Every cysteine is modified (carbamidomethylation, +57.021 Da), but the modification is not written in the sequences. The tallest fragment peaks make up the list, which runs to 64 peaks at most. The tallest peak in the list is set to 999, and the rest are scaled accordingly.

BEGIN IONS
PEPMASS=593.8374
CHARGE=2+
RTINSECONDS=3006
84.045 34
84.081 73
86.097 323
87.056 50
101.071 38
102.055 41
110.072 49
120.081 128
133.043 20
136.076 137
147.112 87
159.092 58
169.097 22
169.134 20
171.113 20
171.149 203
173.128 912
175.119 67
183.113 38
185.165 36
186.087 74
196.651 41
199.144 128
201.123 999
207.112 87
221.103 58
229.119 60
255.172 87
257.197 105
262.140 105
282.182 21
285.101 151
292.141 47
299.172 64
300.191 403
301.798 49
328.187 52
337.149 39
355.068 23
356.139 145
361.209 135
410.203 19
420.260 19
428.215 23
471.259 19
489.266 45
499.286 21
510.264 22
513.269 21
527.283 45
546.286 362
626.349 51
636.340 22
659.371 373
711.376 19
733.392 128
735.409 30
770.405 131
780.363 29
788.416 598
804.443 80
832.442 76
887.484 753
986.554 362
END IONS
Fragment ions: {"b2": 201.123, "a2": 173.128, "y8": 887.484, "y7": 788.416, "b3": 300.191, "y6": 659.371, "y9": 986.554, "y5": 546.286, "immonium L/I": 86.097, "internal-VV-CO": 171.149, "y3": 361.209, "y7-H2O": 770.405, "internal-VV": 199.144, "y2": 262.140, "y1": 147.112, "internal-GQ": 186.087, "immonium K-NH3": 84.081, "internal-LGQ": 299.172, "internal-VE": 229.119, "internal-VVE": 328.187, "y4": 489.266, "immonium E": 102.055, "immonium Q": 101.071, "b2-H2O": 183.113, "immonium E-H2O": 84.045, "internal-ELGQ": 428.215, "b3-H2O": 282.182, "internal-LG": 171.113, "y4-H2O": 471.259}
Candidate: SLVVELGQVDK
Confidence: very high, 99%
Alternatives: none
Molecular formula: C52H91N13O18; Precursor error: -0.2 ppm; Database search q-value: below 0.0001; Source protein: Uncharacterized protein (SMACR_05423, A0A8S8ZIX9); Residues: 280-290; Precursor neutral mass: 1185.660 Da; Order not fixed by the main ion series: S1-L2

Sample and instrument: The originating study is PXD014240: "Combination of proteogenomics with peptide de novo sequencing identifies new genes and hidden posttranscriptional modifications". Biological source: Sordaria macrospora. Experimental condition: strain: R19027 (wild type); genotype: wild type; genome: PRJNA391581; material: mycelium; time: 7 days; medium: BMM liquid medium; method: trypsin digestion, pH 8. Proteolytic enzyme: trypsin.